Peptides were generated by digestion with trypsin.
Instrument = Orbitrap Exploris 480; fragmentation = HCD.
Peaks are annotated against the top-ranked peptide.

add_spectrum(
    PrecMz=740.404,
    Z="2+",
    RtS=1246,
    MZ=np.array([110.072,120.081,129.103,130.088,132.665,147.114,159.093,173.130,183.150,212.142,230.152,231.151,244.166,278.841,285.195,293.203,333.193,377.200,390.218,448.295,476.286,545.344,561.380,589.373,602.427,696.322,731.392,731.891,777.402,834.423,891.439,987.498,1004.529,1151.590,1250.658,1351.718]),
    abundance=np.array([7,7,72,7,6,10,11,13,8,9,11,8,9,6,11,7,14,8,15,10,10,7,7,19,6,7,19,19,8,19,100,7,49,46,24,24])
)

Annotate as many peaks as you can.
120.081 = imm. F, 129.103 = y1-H2O, 130.088 = y1-NH3, 147.114 = y1, 159.093 = imm. W, 212.142 = b2-H2O, 230.152 = b2, 333.193 = y2, 390.218 = y3, 448.295 = a4, 476.286 = b4, 561.380 = a5, 589.373 = b5, 731.392 = prec-H2O 2+, 731.891 = prec-NH3 2+, 777.402 = y7, 834.423 = y8, 891.439 = y9, 987.498 = y10-NH3, 1004.529 = y10, 1151.590 = y11, 1250.658 = y12, 1351.718 = y13

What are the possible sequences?
1. KTVFLGGSQTAGWK (prob. 99%)

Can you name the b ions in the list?
b2, b4 and b5.

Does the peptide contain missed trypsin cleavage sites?
Missed cleavages: 1; C-terminal to K1.

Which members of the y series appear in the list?
y1, y2, y3, y7, y8, y9, y10, y11, y12 and y13.